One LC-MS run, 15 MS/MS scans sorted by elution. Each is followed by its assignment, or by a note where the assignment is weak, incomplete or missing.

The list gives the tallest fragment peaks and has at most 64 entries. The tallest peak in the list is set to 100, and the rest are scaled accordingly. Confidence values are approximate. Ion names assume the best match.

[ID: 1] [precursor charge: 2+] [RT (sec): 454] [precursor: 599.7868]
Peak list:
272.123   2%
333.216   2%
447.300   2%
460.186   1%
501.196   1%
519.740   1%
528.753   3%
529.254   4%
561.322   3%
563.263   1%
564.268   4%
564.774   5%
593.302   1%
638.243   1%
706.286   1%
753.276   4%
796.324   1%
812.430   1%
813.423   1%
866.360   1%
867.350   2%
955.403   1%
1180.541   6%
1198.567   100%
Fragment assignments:
ion	m/z
y3 +SVK	333.216
y5 +DL	561.322
y7 +NH	812.430
y9^2 +ED	528.753
y10^2 +A	564.268
b3 +AAE	272.123
b5 +DN	501.196
b6 +H	638.243
b7 +D	753.276
b8 +L	866.360
y9-H2O^2	519.740
parent	1198.567
y10^2 isotope	564.774
Candidates:
1. AAEDNHDLSVK	99%
Monoisotopic mass: 1197.5626 Da
Precursor mass error: -2.9 ppm
Observed mass: 1197.559 Da

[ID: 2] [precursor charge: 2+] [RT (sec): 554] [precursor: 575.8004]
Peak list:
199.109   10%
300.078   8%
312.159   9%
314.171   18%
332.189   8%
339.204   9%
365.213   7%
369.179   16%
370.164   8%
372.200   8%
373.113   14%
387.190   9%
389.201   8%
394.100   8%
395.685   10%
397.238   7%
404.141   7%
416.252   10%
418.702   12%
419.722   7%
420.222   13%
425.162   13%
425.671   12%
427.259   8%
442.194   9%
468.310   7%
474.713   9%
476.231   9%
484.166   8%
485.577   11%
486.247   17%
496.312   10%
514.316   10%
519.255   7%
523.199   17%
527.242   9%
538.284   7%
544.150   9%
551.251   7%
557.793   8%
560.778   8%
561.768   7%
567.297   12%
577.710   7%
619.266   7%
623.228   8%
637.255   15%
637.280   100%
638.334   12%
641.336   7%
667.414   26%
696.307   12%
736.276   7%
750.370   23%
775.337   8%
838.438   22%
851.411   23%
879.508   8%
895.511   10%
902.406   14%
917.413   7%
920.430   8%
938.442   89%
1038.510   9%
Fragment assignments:
ion	m/z
y7	637.280
y8 +I	750.370
y9 +T	851.411
y10 +S	938.442
y11^2 +V	519.255
b5	514.316
y7-H2O	619.266
y10-H2O	920.430
b5-H2O	496.312
parent-NH3^2	567.297
internal-STIS	389.201
Candidates:
1. LVSTISDGSGSK	90%
Monoisotopic mass: 1149.5877 Da
Precursor mass error: -1.3 ppm
Observed mass: 1149.586 Da

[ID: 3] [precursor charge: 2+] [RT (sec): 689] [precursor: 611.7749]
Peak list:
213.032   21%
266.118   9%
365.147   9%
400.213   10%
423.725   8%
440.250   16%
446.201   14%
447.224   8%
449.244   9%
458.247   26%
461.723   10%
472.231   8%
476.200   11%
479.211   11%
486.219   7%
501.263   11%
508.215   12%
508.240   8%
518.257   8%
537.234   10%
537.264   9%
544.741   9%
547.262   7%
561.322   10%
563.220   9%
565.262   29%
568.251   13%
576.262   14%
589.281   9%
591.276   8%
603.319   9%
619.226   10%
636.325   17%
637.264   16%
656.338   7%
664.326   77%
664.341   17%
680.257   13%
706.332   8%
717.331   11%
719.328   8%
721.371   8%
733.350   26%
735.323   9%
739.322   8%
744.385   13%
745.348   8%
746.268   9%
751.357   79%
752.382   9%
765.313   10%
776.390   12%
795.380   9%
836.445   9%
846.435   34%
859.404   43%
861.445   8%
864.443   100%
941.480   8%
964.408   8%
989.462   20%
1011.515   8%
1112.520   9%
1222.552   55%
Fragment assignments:
ion	m/z
y3 +PWR	458.247
y6 +GTQ	744.385
y7 +D	859.404
y9^2 +YE	576.262
b7	765.313
y8-NH3^2	486.219
b6-H2O	619.226
parent	1222.552
Candidates:
1. AYEDGTQPWR	90%
Monoisotopic mass: 1221.5415 Da
Precursor mass error: -5.1 ppm
Observed mass: 1221.535 Da

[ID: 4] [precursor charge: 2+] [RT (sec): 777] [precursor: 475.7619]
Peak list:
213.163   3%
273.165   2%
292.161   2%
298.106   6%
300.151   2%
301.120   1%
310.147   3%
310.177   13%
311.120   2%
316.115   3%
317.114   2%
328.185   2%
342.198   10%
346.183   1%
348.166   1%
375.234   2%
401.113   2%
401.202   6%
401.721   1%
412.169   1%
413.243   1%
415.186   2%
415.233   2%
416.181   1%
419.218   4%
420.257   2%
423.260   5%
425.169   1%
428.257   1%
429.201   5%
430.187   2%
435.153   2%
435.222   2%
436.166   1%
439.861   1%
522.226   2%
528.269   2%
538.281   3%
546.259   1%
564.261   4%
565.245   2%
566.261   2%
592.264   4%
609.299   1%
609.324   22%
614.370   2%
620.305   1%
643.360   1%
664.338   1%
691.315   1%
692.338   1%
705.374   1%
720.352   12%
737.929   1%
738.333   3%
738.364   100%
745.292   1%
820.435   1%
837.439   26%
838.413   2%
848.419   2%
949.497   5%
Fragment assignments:
ion	m/z
y5	609.324
y6 +E	738.364
y7 +V	837.439
y7^2	419.218
b2 +LV	213.163
b3 +E	342.198
y6-H2O	720.352
Candidates:
1. LVEDFSLK	70%
Observed mass: 949.509 Da

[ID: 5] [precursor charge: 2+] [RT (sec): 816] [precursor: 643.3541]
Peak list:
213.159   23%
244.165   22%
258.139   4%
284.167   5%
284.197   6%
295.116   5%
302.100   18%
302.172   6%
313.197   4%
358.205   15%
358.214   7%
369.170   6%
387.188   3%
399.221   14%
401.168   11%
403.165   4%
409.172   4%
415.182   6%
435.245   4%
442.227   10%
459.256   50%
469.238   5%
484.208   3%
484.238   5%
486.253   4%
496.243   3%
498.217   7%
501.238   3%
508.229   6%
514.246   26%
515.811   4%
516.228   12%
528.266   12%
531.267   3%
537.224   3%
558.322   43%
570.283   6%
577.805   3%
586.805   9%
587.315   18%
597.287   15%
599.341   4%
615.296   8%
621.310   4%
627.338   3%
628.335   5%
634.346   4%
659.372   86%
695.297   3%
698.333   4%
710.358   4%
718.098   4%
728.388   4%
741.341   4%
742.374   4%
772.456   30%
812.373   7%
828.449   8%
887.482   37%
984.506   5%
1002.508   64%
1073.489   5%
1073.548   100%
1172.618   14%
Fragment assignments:
ion	m/z
y7	772.456
y8 +D	887.482
y9 +D	1002.508
y10 +A	1073.548
y11 +V	1172.618
y11^2	586.805
b2 +IV	213.159
b3 +A	284.197
b4 +D	399.221
b5 +D	514.246
y3-NH3	358.205
y8-H2O^2	435.245
y9-H2O	984.506
y10-H2O^2	528.266
y11-H2O^2	577.805
b5-H2O	496.243
a5	486.253
parent-H2O^2	634.346
Candidates:
1. IVADDVIQGISR	80%
2. IVADDIVQGISR	10%
Observed mass: 1284.694 Da

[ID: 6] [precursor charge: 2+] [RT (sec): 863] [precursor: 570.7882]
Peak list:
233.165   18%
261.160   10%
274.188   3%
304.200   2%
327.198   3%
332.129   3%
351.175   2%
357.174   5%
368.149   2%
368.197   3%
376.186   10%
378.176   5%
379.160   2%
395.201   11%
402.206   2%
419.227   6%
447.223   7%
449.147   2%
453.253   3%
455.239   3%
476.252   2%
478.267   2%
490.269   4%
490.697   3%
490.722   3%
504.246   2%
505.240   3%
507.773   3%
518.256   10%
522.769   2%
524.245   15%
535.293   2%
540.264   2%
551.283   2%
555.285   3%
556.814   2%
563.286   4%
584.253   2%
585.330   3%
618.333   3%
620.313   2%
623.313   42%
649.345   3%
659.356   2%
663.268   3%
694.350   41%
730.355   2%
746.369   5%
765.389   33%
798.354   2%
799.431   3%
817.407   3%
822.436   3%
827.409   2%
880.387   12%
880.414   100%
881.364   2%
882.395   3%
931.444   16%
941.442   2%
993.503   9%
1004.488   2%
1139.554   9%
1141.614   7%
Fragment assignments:
ion	m/z
y3 +YGR	395.201
y4 +E	524.245
y5 +V	623.313
y6 +A	694.350
y7 +A	765.389
y8 +D	880.414
y9 +I	993.503
b2 +FI	261.160
b3 +D	376.186
b4 +A	447.223
b5 +A	518.256
b7 +VE	746.369
y3-NH3	378.176
a2	233.165
a4	419.227
internal-DAAV	357.174
Candidates:
1. FIDAAVEYGR	99%
Monoisotopic mass: 1139.5611 Da
Precursor mass error: +0.6 ppm
Observed mass: 1139.562 Da

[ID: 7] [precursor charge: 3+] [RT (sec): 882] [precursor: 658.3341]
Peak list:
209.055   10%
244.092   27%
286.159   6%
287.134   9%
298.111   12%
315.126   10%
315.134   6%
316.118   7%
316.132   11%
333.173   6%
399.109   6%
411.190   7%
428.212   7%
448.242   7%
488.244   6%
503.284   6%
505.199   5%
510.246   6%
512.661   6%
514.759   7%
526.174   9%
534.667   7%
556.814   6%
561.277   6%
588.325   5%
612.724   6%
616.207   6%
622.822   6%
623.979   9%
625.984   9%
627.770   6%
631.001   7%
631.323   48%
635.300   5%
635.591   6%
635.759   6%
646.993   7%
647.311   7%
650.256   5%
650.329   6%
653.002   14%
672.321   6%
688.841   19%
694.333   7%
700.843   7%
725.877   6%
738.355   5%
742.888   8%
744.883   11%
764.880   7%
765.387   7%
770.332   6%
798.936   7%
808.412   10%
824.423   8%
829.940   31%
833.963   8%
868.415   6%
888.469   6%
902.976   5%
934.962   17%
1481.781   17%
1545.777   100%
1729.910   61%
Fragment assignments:
ion	m/z
y11^2	631.323
y13^2 +LN	744.883
y14 +G	1545.777
y15^2 +L	829.940
y16 +A	1729.910
b2 +NE	244.092
b3 +A	315.126
b4 +L	428.212
b14^2	738.355
y14-CH4SO	1481.781
y14-NH3^2	764.880
b4-NH3	411.190
b9-H2O	888.469
a3	287.134
y14-NH3^2 isotope	765.387
Candidates:
1. NEALGLNPPHGLDM(+15.99)HITK	90%
Monoisotopic mass: 1971.9836 Da
Precursor mass error: -1.6 ppm
Observed mass: 1971.980 Da

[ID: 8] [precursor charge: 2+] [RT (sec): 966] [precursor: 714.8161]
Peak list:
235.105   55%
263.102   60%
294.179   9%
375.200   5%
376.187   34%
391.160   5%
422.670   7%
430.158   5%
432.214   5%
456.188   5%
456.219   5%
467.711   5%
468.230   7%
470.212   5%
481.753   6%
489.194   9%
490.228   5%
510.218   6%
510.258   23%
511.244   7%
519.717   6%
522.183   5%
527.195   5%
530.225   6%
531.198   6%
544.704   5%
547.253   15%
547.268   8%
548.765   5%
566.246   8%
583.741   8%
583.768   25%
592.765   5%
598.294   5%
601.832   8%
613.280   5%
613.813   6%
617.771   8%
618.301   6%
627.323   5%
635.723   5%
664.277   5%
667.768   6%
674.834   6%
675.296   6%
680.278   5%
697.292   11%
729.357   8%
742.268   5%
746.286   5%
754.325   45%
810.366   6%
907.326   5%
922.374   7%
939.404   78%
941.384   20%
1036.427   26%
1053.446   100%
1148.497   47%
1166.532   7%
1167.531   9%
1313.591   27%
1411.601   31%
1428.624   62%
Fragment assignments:
ion	m/z
y2 +FK	294.179
y4 +TD	510.258
y6 +DE	754.325
y8 +GQ	939.404
y8^2	470.212
y9 +N	1053.446
y10 +L	1166.532
y10^2	583.768
y11 +F	1313.591
b2 +DF	263.102
b3 +L	376.187
b4 +N	490.228
b5 +G	547.253
y8-NH3	922.374
y9-NH3	1036.427
b5-NH3	530.225
a2	235.105
parent	1428.624
internal-FLN	375.200
internal-GQDE	430.158
y10 isotope	1167.531
Candidates:
1. DFLNGQDETDFK	99%
Monoisotopic mass: 1427.6205 Da
Precursor mass error: -2.0 ppm
Observed mass: 1427.618 Da

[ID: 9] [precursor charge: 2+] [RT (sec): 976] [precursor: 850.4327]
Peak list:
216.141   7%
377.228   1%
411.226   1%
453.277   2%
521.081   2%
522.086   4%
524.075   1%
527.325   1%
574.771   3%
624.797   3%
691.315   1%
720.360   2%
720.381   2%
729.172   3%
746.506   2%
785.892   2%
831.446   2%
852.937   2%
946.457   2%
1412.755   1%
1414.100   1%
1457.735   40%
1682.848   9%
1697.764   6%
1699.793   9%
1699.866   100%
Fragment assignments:
ion	m/z
y6	831.446
y7 +D	946.457
y12	1457.735
b4	453.277
y12-H2O^2	720.360
parent	1699.866
Candidates:
1. EIPLTAEDRNWIDK	90%
Monoisotopic mass: 1698.8577 Da
Precursor mass error: -4.0 ppm
Observed mass: 1698.851 Da

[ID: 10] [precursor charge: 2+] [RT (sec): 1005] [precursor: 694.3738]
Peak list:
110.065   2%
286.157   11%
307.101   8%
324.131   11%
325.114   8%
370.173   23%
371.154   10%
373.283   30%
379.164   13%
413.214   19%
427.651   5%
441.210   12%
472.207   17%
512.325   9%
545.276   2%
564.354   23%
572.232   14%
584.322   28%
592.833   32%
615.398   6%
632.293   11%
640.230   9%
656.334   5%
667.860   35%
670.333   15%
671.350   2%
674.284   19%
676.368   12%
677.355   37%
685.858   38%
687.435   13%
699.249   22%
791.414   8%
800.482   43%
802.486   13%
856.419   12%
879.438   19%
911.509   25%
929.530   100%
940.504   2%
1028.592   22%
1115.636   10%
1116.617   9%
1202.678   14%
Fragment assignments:
ion	m/z
y3 +LLK	373.283
y5 +EL	615.398
y7 +NA	800.482
y8 +E	929.530
y9 +V	1028.592
y10 +S	1115.636
y11 +S	1202.678
y8-H2O	911.509
y11-H2O^2	592.833
b5-H2O	441.210
parent-NH3^2	685.858
Candidates:
1. ANSSVENAELLLK	99%
Monoisotopic mass: 1386.7355 Da
Precursor mass error: -1.7 ppm
Observed mass: 1386.733 Da

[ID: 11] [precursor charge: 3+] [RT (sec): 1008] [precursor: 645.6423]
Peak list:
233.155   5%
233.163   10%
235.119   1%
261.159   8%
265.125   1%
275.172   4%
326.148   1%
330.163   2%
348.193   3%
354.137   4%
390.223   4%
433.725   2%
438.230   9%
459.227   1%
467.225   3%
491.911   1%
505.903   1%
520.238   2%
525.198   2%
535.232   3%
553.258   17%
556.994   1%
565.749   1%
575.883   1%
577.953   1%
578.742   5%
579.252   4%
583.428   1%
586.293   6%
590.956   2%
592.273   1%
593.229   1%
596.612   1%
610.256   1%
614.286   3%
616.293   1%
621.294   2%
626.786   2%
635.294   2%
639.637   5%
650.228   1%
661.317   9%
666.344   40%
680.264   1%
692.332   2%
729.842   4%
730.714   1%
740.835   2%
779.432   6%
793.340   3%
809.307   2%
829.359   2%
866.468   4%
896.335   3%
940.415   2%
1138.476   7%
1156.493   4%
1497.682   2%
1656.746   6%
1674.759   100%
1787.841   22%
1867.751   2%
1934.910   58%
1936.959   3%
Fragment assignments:
ion	m/z
y3 +AGK	275.172
y4 +Y	438.230
y5 +D	553.258
y6 +L	666.344
y7 +I	779.432
y7^2	390.223
y8 +S	866.468
y13^2	661.317
y14^2 +H	729.842
y16 +SE	1674.759
y17 +L	1787.841
b2 +FL	261.159
b3 +S	348.193
b5 +EH	614.286
b9	940.415
b10^2 +E	535.232
b11 +S	1156.493
b11^2	578.742
b12^2 +I	635.294
b14 +LD	1497.682
y16-H2O	1656.746
y16-NH3^2	829.359
b4-H2O	459.227
b11-H2O	1138.476
a2	233.163
parent-H2O^3	639.637
parent	1934.910
internal-HP	235.119
internal-LSE	330.163
internal-SEH	354.137
internal-LSEH	467.225
Candidates:
1. FLSEHPGGDESILDYAGK	99%
Monoisotopic mass: 1933.9058 Da
Precursor mass error: -0.4 ppm
Observed mass: 1933.905 Da

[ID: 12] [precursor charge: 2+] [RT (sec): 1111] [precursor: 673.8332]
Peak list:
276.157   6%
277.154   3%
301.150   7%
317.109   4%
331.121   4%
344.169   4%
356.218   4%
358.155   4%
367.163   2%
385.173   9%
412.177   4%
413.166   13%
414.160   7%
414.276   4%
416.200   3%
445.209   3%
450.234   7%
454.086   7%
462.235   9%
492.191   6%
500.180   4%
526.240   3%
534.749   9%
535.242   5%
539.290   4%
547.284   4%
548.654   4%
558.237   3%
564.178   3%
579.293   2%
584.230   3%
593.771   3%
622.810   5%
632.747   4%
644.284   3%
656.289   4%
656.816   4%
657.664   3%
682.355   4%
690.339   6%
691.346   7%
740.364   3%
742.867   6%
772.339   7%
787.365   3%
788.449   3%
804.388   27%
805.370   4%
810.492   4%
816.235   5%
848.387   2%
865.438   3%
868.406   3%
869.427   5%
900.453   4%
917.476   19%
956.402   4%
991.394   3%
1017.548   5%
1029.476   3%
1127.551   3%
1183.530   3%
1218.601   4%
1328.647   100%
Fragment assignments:
ion	m/z
y2 +EK	276.157
y3 +W	462.235
y5 +DI	690.339
y6 +N	804.388
y7 +L	917.476
y10 +SDV	1218.601
b3 +QSD	331.121
b7	772.339
y3-NH3	445.209
y6-NH3	787.365
y7-NH3	900.453
y7-H2O^2	450.234
b4-H2O	412.177
b4-NH3	413.166
b8-NH3	868.406
b10-NH3	1183.530
Candidates:
1. QSDVLNDIWEK	99%
Monoisotopic mass: 1345.6514 Da
Precursor mass error: +0.3 ppm
Observed mass: 1345.652 Da

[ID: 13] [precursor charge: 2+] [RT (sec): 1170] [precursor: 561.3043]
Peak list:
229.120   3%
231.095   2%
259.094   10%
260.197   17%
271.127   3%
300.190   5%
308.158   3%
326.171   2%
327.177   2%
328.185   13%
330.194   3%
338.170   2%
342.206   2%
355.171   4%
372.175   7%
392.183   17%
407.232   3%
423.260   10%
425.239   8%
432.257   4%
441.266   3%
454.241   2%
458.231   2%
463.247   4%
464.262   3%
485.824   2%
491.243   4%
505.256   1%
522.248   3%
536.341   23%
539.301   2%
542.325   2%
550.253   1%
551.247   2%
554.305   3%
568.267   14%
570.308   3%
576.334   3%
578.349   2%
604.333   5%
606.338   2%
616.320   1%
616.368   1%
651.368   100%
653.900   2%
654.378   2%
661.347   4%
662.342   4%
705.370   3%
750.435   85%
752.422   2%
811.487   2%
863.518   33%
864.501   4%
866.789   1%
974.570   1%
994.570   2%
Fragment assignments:
ion	m/z
y2 +LK	260.197
y3 +Y	423.260
y4 +L	536.341
y5 +D	651.368
y6 +V	750.435
y7 +L	863.518
b2 +EE	259.094
b3 +L	372.175
a2	231.095
internal-LVD	328.185
internal-DLY	392.183
internal-LVDL	441.266
Candidates:
1. EELVDLYLK	99%
Monoisotopic mass: 1120.6016 Da
Precursor mass error: -6.7 ppm
Observed mass: 1120.594 Da

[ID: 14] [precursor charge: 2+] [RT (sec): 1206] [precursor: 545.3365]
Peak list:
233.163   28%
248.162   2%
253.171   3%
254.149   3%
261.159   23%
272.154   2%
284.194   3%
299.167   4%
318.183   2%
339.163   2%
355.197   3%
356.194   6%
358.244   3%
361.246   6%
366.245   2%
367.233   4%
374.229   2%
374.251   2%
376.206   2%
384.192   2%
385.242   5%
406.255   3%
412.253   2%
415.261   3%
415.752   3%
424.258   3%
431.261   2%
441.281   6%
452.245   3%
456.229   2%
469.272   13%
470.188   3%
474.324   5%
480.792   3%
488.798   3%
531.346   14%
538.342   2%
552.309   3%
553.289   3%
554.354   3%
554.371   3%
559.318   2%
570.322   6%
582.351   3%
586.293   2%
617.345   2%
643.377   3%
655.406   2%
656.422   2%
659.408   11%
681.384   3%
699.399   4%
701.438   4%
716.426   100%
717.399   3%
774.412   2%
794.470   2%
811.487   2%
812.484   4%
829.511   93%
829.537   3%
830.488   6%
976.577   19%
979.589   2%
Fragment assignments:
ion	m/z
y2 +TK	248.162
y3 +I	361.246
y4 +L	474.324
y5 +G	531.346
y6 +Q	659.408
y7 +G	716.426
y8 +L	829.511
y8^2	415.261
y9 +F	976.577
y9^2	488.798
b2 +LF	261.159
b3 +L	374.251
b4 +G	431.261
b5 +Q	559.318
y7-NH3	699.399
y8-NH3	812.484
y8-H2O^2	406.255
a2	233.163
internal-GLI	284.194
internal-FLG	318.183
internal-LGQG	356.194
internal-GLIT	385.242
internal-QGLI	412.253
Candidates:
1. LFLGQGLITK	99%
Monoisotopic mass: 1088.6594 Da
Precursor mass error: -0.9 ppm
Observed mass: 1088.658 Da

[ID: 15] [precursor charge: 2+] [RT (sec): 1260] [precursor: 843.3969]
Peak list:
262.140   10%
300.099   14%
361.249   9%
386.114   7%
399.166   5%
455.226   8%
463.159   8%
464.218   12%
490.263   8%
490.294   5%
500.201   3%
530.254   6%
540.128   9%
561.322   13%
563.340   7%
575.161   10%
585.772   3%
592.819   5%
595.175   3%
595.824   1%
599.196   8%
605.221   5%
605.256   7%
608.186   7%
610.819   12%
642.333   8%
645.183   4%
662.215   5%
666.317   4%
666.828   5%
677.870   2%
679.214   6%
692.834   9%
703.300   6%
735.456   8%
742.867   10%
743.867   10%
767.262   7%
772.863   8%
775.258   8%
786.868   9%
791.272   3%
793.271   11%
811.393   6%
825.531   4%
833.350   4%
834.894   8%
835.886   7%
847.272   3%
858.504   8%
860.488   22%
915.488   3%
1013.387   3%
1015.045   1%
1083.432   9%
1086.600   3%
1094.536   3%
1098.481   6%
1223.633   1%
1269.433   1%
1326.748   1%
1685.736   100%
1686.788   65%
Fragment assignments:
ion	m/z
y3 +TLK	361.249
y4 +E	490.294
y5 +A	561.322
y7 +WL	860.488
y10 +ESF	1223.633
y12^2 +NM(+15.99)	742.867
b4	463.159
b4-CH4SO	399.166
b6-NH3	662.215
parent-CH4SO^2	811.393
parent-NH3^2	834.894
Candidates:
1. SNNM(+15.99)ESFWLAETLK	90%
Monoisotopic mass: 1684.7767 Da
Precursor mass error: +1.5 ppm
Observed mass: 1684.779 Da

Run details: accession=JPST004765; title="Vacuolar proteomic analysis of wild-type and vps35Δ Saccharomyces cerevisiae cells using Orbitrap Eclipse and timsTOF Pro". Sample: Saccharomyces cerevisiae. Conditions of this sample: strain: BY4741; material: isolated vacuoles; genotype: wild type; time: stationary phase. The protease used was trypsin.